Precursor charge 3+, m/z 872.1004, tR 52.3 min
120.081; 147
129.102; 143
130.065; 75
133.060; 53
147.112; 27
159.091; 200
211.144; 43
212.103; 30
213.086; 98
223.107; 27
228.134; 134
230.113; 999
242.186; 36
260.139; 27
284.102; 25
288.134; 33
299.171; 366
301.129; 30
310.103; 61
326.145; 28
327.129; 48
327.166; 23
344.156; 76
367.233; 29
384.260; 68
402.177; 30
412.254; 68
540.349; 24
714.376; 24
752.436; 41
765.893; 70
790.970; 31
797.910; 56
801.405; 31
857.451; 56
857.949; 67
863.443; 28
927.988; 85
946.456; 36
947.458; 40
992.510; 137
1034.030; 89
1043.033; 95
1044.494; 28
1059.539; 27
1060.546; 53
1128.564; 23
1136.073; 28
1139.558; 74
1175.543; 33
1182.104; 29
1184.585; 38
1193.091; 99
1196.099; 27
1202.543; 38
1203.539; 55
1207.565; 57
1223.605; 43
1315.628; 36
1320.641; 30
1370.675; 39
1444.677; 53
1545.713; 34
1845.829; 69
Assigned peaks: 133.06: y(1) +N, 230.11: y(2) +P, 344.16: y(3) +N, 228.13: b(2) +LN, 299.17: b(3) +A, 412.25: b(4) +L, 540.35: b(5) +K, 752.44: b(7) +PD, 797.91: b(15)++, 927.99: b(17)++ +FI, 992.51: b(18)++ +E, 1043.03: b(19)++ +T, 1136.07: b(20)++ +W, 1193.09: b(21)++ +N, 212.10: y(2)-H2O, 213.09: y(2)-NH3, 326.15: y(3)-H2O, 327.13: y(3)-NH3, 1845.83: y(16)-NH3, 1034.03: b(19)-H2O++, 1184.59: b(21)-NH3++, 384.26: a(4), 242.19: internal-LK, 260.14: internal-TW-CO, 288.13: internal-TW, 301.13: internal-WN, 402.18: internal-TWN, 120.08: imm F, 159.09: imm W
Sequences that fit:
* LNALKPDNRIESEGGFIETWNPN, probability 99%
Monoisotopic mass: 2613.2823 Da
Mass error: -1.1 ppm
Bond coverage: 12 of 22
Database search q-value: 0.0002
Precursor neutral mass: 2613.279 Da
Residues whose order the peaks leave open: L1-N2, P6-D7, N8-G15, F16-I17

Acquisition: Experimental condition: organism: Glycine max; material: soybean protein isolate; extract: alkaline extraction, acid precipitation, soluble at pH 7.2, ultrafiltration 3 kDa. Digestion of the proteins employed trypsin. Peptides were fragmented with HCD and the spectra were recorded on Orbitrap Exploris 480.